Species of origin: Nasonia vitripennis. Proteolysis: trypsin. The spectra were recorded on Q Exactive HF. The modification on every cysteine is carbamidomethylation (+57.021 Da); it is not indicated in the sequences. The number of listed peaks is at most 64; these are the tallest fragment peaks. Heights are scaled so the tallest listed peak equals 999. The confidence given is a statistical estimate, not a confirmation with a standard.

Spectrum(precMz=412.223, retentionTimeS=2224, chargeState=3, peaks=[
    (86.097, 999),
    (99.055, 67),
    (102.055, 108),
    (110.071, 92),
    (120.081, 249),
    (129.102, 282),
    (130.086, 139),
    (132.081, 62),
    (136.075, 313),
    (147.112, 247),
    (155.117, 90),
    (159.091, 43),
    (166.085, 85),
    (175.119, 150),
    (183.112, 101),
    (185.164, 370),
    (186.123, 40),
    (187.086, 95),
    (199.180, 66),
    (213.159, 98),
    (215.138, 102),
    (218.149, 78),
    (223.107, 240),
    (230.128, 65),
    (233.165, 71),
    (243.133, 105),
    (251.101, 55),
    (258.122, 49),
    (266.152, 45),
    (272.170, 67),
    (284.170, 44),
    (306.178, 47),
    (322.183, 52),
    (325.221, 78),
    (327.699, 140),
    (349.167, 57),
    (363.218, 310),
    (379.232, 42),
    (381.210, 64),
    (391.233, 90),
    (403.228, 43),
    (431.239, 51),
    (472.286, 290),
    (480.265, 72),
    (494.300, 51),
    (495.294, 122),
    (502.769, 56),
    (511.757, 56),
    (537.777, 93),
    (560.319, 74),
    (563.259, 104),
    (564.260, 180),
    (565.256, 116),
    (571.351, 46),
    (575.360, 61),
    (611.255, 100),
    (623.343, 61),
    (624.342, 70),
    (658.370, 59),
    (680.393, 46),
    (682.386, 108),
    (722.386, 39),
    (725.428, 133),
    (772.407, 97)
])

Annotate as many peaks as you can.
ion	m/z
y(1)+ +K	147.112
y(2)+ +H	284.170
y(3)+ +F	431.239
y(5)+ +VQ	658.370
y(6)+ +N	772.407
y(8)++ +SY	511.757
b(2)+ +IV	213.159
y(1)-H2O+	129.102
y(1)-NH3+	130.086
a(2)+	185.164
imm. L/I	86.097
imm. H	110.071
imm. F	120.081
imm. Y	136.075

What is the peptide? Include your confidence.
IVSYNVQFHK
ID confidence: 0.99

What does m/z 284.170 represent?
m/z 284.170: y(2)+, the last 2 residues (HK), charge 1+.

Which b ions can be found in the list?
b2.

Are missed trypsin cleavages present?
There are none.